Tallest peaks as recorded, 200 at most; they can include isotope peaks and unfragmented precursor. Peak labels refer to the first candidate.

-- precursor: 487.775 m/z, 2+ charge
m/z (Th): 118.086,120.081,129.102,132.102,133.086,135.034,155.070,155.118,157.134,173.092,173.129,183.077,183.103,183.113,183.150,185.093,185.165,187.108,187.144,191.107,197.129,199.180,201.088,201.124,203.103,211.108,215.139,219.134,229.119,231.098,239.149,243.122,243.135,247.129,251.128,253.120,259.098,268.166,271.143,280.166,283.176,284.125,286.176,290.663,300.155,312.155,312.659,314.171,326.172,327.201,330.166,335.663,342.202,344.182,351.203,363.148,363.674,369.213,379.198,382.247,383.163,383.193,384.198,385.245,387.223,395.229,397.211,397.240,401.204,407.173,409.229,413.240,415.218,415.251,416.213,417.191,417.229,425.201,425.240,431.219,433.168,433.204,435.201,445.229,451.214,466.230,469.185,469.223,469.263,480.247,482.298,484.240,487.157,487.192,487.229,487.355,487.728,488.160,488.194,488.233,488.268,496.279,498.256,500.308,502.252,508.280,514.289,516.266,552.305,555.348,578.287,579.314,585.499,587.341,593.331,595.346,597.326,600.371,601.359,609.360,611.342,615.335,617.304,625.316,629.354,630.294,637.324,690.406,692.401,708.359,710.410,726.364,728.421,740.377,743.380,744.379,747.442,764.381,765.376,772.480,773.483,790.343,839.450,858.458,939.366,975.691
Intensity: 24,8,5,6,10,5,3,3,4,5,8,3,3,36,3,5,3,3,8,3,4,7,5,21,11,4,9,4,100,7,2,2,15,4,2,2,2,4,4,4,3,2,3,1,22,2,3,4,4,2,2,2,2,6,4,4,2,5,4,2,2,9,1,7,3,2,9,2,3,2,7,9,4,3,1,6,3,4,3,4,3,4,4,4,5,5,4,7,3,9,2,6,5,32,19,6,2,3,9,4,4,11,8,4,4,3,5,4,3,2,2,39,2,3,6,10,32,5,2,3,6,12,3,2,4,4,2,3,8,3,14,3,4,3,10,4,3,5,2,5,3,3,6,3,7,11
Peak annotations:
ion	m/z
y1 +V	118.086
y2 +E	247.129
b2 +VE	229.119
b3 +A	300.155
b4 +L	413.240
b5 +T	514.289
b6 +T	615.335
b7 +L	728.421
y3-H2O	342.202
b2-H2O	211.108
b4-H2O	395.229
b5-H2O	496.279
b6-H2O	597.326
b7-H2O	710.410
b8-H2O	839.450
a2	201.124
a4	385.245
a6	587.341
internal-ALT-H2O	268.166
internal-ALT	286.176
internal-EAL	314.171
internal-TLE-H2O	326.172
internal-TLE	344.182
internal-ALTT	387.223
internal-EALT	415.218
internal-TTLE	445.229
Peptide: VEALTTLEV [almost certain, 99%]
Elemental formula: C43H75N9O16; Calculated mass: 973.5332 Da; Bonds covered: 7 of 8; Measured neutral mass: 973.535 Da; Stretches of unproven order: V1-E2

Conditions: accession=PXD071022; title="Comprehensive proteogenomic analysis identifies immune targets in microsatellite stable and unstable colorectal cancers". The biological source of the sample is Homo sapiens. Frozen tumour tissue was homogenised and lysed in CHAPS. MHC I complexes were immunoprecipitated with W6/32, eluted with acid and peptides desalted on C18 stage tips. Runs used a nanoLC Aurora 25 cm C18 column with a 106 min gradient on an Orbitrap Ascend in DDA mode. The sample: material: primary tumor tissue (large intestine); clinical group: mucinous adenocarcinoma; extract: HLA class I peptides (W6/32 immunoprecipitation). Digestion: none; peptides measured without protease treatment. The mass spectrometer used for acquisition was Orbitrap Ascend.